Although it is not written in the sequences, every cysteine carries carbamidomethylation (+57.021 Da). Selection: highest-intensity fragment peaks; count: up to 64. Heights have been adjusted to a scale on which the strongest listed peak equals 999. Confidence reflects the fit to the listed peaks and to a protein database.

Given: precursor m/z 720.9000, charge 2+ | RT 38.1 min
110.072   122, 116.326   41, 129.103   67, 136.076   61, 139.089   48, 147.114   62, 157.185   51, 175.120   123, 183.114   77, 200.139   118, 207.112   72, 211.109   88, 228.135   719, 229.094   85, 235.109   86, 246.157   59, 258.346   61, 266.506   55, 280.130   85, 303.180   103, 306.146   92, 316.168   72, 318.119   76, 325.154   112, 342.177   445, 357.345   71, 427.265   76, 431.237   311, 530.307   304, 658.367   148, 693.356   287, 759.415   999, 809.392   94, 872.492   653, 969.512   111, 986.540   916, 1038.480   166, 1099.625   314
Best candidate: LNNLNLTQVQQR
Confidence: 0.99
PTMs: none | Monoisotopic mass: 1439.7845 Da | Species: Homo sapiens
Identified fragments: 759.415 is y6, 986.540 is y8, 228.135 is b2, 872.492 is y7, 342.177 is b3, 1099.625 is y9, 431.237 is y3, 530.307 is y4, 658.367 is y5, 175.120 is y1, 200.139 is a2, 325.154 is b3-NH3, 969.512 is y8-NH3, 303.180 is y2, 211.109 is b2-NH3, 229.094 is internal NN

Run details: Sample origin: Homo sapiens. These are HCD spectra.